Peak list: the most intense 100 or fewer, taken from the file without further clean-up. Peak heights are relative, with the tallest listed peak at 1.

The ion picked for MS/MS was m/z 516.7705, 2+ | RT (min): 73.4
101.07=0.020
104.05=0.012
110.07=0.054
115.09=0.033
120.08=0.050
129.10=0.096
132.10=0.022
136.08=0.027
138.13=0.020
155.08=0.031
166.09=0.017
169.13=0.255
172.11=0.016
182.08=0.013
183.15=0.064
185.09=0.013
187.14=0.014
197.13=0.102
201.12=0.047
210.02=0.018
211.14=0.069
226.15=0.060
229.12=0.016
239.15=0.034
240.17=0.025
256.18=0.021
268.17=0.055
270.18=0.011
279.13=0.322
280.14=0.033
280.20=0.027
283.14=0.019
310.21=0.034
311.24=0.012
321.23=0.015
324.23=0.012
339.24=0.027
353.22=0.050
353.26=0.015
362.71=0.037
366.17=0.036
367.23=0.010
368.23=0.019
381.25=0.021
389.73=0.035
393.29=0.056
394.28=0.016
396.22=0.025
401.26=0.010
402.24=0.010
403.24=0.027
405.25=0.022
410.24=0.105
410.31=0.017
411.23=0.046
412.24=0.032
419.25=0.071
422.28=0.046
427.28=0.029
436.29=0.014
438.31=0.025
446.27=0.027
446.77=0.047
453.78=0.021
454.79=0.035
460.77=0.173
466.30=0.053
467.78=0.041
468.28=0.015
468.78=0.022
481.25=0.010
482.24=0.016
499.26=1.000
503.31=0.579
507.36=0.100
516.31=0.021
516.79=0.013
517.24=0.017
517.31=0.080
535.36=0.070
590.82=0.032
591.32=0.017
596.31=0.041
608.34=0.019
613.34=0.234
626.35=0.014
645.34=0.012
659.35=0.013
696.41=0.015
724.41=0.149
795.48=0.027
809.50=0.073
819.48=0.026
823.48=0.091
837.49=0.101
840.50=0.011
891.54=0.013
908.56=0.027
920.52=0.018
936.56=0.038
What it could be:
1. GAPGIISASPY [fairly high, 90%]
Modified residues: none
Chemical formula: C47H73N11O15
Backbone bonds with an ion: 5 of 10
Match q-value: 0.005
From protein: Polypyrimidine tract-binding protein 1 (PTBP1, P26599)
Position in protein: 298-308
Fragment annotation: 279.13 y2 | 366.17 y3 | 280.14 y2 13C | 136.08 immonium Y | 396.22 b5 | 101.07 a2 | 283.14 b4 | 368.23 a5 | 182.08 y1

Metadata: The sample was sourced from Homo sapiens. The sample: material: prefrontal cortex, sarkosyl-insoluble filament extract; clinical group: FTLD-TDP type C; extract: sarkosyl-insoluble, chymotrypsin digest; fraction: 4. The digesting enzyme was chymotrypsin. Instrument: Q Exactive Plus (fragmentation by HCD).